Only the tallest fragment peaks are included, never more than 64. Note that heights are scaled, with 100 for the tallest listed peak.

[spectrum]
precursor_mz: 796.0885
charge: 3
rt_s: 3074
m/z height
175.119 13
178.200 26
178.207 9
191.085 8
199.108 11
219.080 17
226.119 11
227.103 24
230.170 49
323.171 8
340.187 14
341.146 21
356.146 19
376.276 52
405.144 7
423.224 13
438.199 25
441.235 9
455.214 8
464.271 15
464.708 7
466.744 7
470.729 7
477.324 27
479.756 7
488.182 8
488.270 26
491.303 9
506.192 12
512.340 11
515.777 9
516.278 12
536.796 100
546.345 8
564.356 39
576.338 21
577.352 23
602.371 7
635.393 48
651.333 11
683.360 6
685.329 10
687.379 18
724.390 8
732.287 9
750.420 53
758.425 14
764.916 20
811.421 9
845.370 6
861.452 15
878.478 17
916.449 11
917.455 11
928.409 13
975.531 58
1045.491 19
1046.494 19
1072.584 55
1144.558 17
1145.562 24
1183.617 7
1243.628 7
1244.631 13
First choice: M(+15.99)AK(+229.16)PEEVLVVENDQGEVVR
Match confidence: high, 90%
Modified residues: oxidation on M1 and a TMT 6/10/11-plex tag on K3; Calculated mass: 2385.2413 Da; Precursor error: +1.0 ppm; Bonds covered: 9 of 18; Measured neutral mass: 2385.244 Da
Interpreted peaks:
175.119,y1
191.085,a2
219.080,b2
230.170,whole tag
512.340,b3-CH4SO
515.777,b7++
516.278,b7++ isotope
576.338,b3
687.379,y6
916.449,y8
917.455,y8 isotope
1045.491,y9
1046.494,y9 isotope
1144.558,y10
1243.628,y11

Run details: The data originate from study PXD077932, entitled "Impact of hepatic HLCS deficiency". Sample from Mus musculus. Experimental condition: run type: fraction series; material: liver; genotype: Hlcs floxed; time: 24 h fasted; tmt mix: eGFP-injected control and iCre-injected Hlcs liver knockout; fraction: 3. Peptides were produced with trypsin as the protease. MS instrument: Orbitrap Fusion Lumos | fragmentation: HCD.